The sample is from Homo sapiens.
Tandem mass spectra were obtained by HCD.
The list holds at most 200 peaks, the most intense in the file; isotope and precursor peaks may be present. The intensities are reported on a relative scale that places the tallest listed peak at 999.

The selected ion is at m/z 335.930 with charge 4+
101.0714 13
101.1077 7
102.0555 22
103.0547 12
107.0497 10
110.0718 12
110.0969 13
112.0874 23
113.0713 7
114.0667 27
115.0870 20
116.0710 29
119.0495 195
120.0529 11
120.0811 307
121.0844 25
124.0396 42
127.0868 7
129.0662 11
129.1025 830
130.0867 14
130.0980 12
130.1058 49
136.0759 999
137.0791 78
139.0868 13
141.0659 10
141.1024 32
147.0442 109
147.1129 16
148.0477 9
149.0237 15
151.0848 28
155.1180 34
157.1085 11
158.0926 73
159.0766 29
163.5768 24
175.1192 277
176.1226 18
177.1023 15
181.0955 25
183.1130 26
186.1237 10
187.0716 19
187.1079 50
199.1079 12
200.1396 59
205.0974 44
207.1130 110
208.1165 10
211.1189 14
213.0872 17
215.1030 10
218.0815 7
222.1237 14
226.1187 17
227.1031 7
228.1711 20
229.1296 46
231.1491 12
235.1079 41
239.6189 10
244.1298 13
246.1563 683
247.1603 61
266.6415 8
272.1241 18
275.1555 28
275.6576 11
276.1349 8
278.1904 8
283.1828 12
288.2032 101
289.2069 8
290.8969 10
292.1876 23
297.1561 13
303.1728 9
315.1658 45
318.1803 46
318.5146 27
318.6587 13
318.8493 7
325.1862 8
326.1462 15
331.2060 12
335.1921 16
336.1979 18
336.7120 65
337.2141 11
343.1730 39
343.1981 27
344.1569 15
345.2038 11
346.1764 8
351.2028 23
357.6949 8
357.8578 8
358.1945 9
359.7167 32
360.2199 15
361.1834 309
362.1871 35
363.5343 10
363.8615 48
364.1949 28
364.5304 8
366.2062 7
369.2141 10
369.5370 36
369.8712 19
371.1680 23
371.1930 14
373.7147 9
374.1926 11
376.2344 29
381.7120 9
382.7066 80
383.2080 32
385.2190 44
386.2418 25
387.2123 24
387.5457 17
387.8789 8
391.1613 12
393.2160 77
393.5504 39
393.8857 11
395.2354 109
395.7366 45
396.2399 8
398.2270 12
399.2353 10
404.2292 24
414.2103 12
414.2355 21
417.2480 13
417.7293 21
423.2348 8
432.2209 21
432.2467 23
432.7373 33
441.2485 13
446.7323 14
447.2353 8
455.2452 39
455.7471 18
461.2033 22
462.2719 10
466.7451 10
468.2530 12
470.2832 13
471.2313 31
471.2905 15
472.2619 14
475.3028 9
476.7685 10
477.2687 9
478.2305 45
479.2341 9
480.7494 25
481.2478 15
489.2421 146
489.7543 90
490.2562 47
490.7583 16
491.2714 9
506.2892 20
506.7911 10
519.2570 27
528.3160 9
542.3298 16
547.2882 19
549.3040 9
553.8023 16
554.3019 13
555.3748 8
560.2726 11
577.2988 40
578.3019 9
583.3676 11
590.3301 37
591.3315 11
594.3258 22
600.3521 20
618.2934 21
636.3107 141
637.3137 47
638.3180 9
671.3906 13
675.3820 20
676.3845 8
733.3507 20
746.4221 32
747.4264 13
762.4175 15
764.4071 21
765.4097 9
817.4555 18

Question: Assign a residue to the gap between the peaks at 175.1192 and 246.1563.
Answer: The gap equals 71.0371 and corresponds to alanine (A), which has a residue mass of 71.0371.

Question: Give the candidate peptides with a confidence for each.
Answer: YAKDVKFGADAR
Assignment confidence: confident, 99%

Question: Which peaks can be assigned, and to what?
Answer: 175.12 is y1, 246.16 is y2, 361.18 is y3, 181.10 is y3²⁺, 432.22 is y4, 489.24 is y5, 636.31 is y6, 318.66 is y6²⁺, 764.41 is y7, 382.71 is y7²⁺, 489.75 is y9²⁺, 553.80 is y10²⁺, 369.54 is y10³⁺, 393.22 is y11³⁺, 235.11 is b2, 478.23 is b4, 239.62 is b4²⁺, 577.30 is b5, 455.25 is b8²⁺, 157.11 is y1-H2O, 158.09 is y1-NH3, 229.13 is y2-NH3, 343.17 is y3-H2O, 344.16 is y3-NH3, 414.21 is y4-H2O, 471.23 is y5-H2O, 374.19 is y7-NH3²⁺, 423.23 is y8-H2O²⁺, 480.75 is y9-H2O²⁺, 346.18 is b3-NH3, 461.20 is b4-NH3, 560.27 is b5-NH3, 417.73 is b7-H2O²⁺, 446.73 is b8-NH3²⁺, 207.11 is a2, 549.30 is a5, 101.07 is int(GA-CO), 129.07 is int(GA), 159.08 is int(AD-CO), 177.10 is int(FG-CO), 187.07 is int(AD), 187.11 is int(DV-CO), 200.14 is int(AK), 205.10 is int(FG), 215.10 is int(DV), 228.17 is int(VK), 244.13 is int(KD), 276.13 is int(FGA), 315.17 is int(AKD), 343.20 is int(KDV), 391.16 is int(FGAD), 404.23 is int(KFGA), 414.24 is int(AKDV), 471.29 is int(KDVK), 101.11 is imm K, 112.09 is imm R-NH3, 120.08 is imm F, 136.08 is imm Y, 121.08 is imm F isotope, 137.08 is imm Y isotope, 176.12 is y1 isotope, 208.12 is a2 isotope, 247.16 is y2 isotope, 362.19 is y3 isotope, 369.87 is y10³⁺ isotope, 383.21 is y7²⁺ isotope, 393.55 is y11³⁺ isotope, 393.89 is y11³⁺ 2nd isotope, 447.24 is b8-NH3²⁺ isotope, 455.75 is b8²⁺ isotope, 479.23 is b4 isotope, 481.25 is y9-H2O²⁺ isotope, 490.26 is y9²⁺ isotope, 490.76 is y9²⁺ 2nd isotope, 554.30 is y10²⁺ isotope, 578.30 is b5 isotope, 637.31 is y6 isotope, 638.32 is y6 2nd isotope, 765.41 is y7 isotope

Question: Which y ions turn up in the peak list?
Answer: y1, y2, y3, y4, y5, y6, y7, y9, y10 and y11.

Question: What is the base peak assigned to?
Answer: What appears at m/z 136.0759 is imm Y, namely the immonium ion of tyrosine.

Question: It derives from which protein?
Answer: 60 kDa heat shock protein, mitochondrial (HSPD1, P10809), residues 26 to 37.

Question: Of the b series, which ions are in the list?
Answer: b2, b4, b5 and b8.